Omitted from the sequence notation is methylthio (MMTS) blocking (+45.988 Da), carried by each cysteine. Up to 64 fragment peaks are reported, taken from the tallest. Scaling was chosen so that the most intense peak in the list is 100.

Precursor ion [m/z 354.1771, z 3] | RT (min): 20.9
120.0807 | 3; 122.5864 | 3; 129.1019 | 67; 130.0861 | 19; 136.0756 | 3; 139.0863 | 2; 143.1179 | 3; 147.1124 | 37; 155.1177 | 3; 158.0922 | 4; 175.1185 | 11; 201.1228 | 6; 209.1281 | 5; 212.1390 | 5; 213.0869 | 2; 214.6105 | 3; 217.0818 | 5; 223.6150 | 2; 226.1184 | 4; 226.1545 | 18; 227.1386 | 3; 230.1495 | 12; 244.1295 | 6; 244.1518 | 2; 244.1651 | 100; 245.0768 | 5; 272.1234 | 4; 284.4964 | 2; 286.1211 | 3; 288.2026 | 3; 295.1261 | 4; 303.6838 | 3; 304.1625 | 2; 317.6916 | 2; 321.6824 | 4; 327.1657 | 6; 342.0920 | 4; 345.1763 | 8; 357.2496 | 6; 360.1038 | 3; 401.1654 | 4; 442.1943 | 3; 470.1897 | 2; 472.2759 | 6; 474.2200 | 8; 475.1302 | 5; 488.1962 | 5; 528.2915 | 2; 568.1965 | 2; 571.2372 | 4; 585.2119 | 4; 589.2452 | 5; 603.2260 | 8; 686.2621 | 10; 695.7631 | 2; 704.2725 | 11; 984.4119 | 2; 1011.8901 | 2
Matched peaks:
y1 +K: 147.1124
y2 +P: 244.1651
y2^2: 122.5864
y3 +I: 357.2496
y4 +D: 472.2759
b2 +TK: 230.1495
b3 +D: 345.1763
b4 +E: 474.2200
b5 +D: 589.2452
b5^2: 295.1261
b6 +D: 704.2725
y1-H2O: 129.1019
y1-NH3: 130.0861
y2-H2O: 226.1545
y2-NH3: 227.1386
b2-H2O: 212.1390
b3-H2O: 327.1657
b5-H2O: 571.2372
b5-H2O^2: 286.1211
b6-H2O: 686.2621
internal DE-CO: 217.0818
internal KD: 244.1295
internal DE: 245.0768
internal DED-H2O: 342.0920
internal DED: 360.1038
internal DEDD: 475.1302
internal KDED: 488.1962
Top hit: TKDEDDIPK, probability 99%
Theoretical neutral mass: 1059.5084 Da
Precursor error: +1.0 ppm
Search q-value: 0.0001

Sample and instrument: Taxonomy: Marchantia polymorpha. The peptides come from proteins digested with trypsin. Spectra were recorded on Orbitrap Exploris 480 using HCD fragmentation.